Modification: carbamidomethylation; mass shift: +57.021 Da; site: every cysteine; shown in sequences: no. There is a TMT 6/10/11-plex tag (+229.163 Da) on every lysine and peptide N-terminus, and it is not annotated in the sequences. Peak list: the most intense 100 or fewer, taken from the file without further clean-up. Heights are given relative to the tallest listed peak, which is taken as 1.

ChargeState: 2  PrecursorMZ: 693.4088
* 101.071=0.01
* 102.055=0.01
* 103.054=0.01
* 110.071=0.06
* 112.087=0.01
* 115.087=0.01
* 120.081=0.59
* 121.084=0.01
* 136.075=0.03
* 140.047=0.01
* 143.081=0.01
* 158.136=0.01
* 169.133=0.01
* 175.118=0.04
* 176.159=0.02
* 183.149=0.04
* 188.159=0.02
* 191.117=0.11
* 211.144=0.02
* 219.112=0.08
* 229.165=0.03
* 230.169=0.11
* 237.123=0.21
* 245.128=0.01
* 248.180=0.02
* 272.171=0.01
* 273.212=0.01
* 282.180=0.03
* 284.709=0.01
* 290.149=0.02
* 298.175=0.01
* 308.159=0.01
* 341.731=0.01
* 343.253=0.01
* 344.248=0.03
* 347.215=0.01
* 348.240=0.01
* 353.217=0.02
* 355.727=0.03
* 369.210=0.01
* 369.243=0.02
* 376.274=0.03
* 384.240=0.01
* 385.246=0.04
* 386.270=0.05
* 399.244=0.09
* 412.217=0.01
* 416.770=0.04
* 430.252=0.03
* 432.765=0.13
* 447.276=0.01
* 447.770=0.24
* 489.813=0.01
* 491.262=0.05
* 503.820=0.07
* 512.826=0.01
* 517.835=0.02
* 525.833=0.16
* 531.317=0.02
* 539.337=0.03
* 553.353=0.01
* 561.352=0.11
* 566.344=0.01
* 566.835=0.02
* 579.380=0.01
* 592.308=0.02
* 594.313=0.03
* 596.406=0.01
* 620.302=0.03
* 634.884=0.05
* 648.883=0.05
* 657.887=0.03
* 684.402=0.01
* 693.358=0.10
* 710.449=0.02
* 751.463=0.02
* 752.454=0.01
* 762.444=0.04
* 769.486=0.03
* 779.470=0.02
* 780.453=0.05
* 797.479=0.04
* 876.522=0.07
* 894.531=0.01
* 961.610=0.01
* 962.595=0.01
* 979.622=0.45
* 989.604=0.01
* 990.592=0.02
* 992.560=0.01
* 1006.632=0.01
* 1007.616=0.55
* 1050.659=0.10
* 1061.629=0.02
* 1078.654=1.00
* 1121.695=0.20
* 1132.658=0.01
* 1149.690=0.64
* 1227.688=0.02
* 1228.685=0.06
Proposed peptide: RPINSPIAAFA 99%
Share of listed intensity explained: 74%
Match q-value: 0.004
Taxon: Nematostella vectensis
Labelled peaks:
* 112.087 = imm R-NH3
* 115.087 = internal AA-CO
* 120.081 = imm F
* 121.084 = imm F isotope
* 143.081 = internal AA
* 183.149 = internal PI-CO
* 211.144 = internal PI
* 219.112 = y2-H2O
* 230.169 = tag ion
* 237.123 = y2
* 282.180 = internal PIA
* 290.149 = y3-H2O
* 298.175 = internal SPI
* 308.159 = y3
* 353.217 = internal PIAA
* 369.210 = internal SPIA
* 386.270 = b1
* 399.244 = b5++
* 412.217 = internal PINS
* 447.770 = b6++
* 531.317 = b8-NH3++
* 566.344 = b9-H2O++
* 566.835 = b9-NH3++
* 579.380 = b3-NH3
* 596.406 = b3
* 648.883 = b10++
* 684.402 = precursor-H2O++
* 710.449 = b4
* 769.486 = a5
* 779.470 = b5-H2O
* 780.453 = b5-NH3
* 797.479 = b5
* 876.522 = b6-H2O
* 894.531 = b6
* 979.622 = a7
* 989.604 = b7-H2O
* 990.592 = b7-NH3
* 1007.616 = b7
* 1050.659 = a8
* 1061.629 = b8-NH3
* 1078.654 = b8
* 1121.695 = a9
* 1132.658 = b9-NH3
* 1149.690 = b9

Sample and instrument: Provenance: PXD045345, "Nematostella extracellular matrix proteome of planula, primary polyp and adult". The sample is from Nematostella vectensis. Conditions of this sample: material: decellularized mesoglea (extracellular matrix). The digest was prepared with trypsin. What were the spectra measured on? Q Exactive.